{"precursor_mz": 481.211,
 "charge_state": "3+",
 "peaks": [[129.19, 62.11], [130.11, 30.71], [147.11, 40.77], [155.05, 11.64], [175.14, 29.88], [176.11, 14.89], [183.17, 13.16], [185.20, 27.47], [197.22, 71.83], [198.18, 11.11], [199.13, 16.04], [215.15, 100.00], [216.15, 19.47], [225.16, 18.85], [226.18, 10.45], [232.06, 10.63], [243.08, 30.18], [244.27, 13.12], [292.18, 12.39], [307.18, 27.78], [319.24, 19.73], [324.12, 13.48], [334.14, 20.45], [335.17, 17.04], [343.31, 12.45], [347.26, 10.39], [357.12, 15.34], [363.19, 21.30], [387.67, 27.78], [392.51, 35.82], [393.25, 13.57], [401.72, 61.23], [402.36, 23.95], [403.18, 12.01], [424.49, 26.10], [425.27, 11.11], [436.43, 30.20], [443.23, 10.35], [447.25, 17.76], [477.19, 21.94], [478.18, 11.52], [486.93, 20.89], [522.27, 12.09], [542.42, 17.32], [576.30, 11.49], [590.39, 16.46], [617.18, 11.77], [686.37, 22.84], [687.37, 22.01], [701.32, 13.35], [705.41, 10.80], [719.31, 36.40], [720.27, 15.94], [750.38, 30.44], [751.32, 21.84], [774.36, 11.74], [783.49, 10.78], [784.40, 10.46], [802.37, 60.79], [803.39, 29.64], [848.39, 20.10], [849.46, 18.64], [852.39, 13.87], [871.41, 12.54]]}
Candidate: ELETPS[Phospho]EEKSGR
Confidence: 95%
PTMs: phosphorylation on S6
Formula: C55H93N16O27P
Calculated monoisotopic mass: 1440.6134 Da
Explained intensity: 22%
Bonds covered: 7 of 11
Observed mass: 1440.611 Da
Residues the ladder does not order: E1-L2, E3-S6
Fragment matches: y1 at 175.14, y2 at 232.06, y3 at 319.24, y4 at 447.25, y5 at 576.30, y6 at 705.41, b2 at 243.08, y7-H3PO4 at 774.36, y8-H3PO4 at 871.41, y9-H3PO4²⁺ at 486.93, b2-H2O at 225.16, a2 at 215.15, y8-H3PO4²⁺ or y7²⁺ at 436.43

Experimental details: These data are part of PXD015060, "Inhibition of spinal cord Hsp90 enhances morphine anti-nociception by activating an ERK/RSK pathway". Species sampled: Mus musculus. Experimental condition: material: spinal cord lysate; extract: SDS-PAGE gel slice, in-gel trypsin digest. The instrument in this experiment was Orbitrap Fusion Lumos. Low-resolution MS/MS; allow 0.5 m/z on fragment masses.